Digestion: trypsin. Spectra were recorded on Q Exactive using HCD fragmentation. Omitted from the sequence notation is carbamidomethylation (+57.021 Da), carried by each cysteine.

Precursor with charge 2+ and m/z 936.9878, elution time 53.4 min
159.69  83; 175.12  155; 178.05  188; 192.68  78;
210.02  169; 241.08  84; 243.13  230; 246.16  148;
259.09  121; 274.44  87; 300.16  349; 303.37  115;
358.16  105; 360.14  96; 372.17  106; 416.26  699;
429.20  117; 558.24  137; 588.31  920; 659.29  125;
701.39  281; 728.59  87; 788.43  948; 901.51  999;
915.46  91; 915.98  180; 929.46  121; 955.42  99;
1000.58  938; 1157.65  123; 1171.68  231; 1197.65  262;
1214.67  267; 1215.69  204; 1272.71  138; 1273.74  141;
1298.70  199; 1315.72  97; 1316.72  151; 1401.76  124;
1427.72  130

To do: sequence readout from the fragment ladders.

The precursor has m/z 936.9878 and charge 2+, which gives a neutral mass of 1871.961 Da.

y ions: C-terminus first, starting mass water plus a proton (19.018):
y1 175.12: +156.10 = R
y2 246.16: +71.04 = A
y4 416.26: +170.10 = tentatively A + V, or G + L/I, order unknown
y6 588.31: +172.05 = tentatively D + G, order unknown
y7 701.39: +113.08 = L/I
y8 788.43: +87.04 = S
y9 901.51: +113.08 = L/I
y10 1000.58: +99.07 = V
y11 1157.65: +157.07 = R(+0.98)
y13 1315.72: +158.07 = tentatively A + S, or G + T, order unknown
Beyond the last y ion, up to the whole peptide (MH+): 557.25 = a gap, left open

Start at 1.007 (a proton) and follow the b series from the N-terminus:
b? 300.16: +299.15 = tentatively L/I + W, order unknown
b? 429.20: +129.04 = E
b? 558.24: +129.04 = E
b? 659.29: +101.05 = T

Given the precursor mass, the b ion at 659.29 and the y ion at 1157.65 break bonds that are 57.04 apart: G

What the steps support is [gap 299.15]EETGR[Deamidated]VLSL[gap 172.05][gap 170.10]AR; they leave the rest open. Any L could be I.

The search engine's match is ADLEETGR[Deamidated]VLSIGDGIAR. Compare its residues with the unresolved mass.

299.15: ADL, 299.148 by calculation
172.05: GD, 172.048 by calculation
170.10: GI, 170.106 by calculation
Calculated mass 1871.959 Da; observed 1871.961 Da.

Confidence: fairly high, 90%
Annotated peaks: [(175.12, "y_1+"), (241.08, "int(EE-H2O)"), (243.13, "int(LE)"), (246.16, "y_2+"), (259.09, "int(EE)"), (300.16, "b_3+"), (358.16, "int(DLE)"), (360.14, "int(EET)"), (372.17, "int(LEE)"), (416.26, "y_4+"), (429.20, "b_4+"), (558.24, "b_5+"), (588.31, "y_6+"), (659.29, "b_6+"), (701.39, "y_7+"), (788.43, "y_8+"), (901.51, "y_9+"), (955.42, "b_9-NH3+"), (1000.58, "y_10+"), (1157.65, "y_11+"), (1197.65, "y_12-NH3+"), (1298.70, "y_13-NH3+"), (1315.72, "y_13+"), (1316.72, "y_13+ 13C")]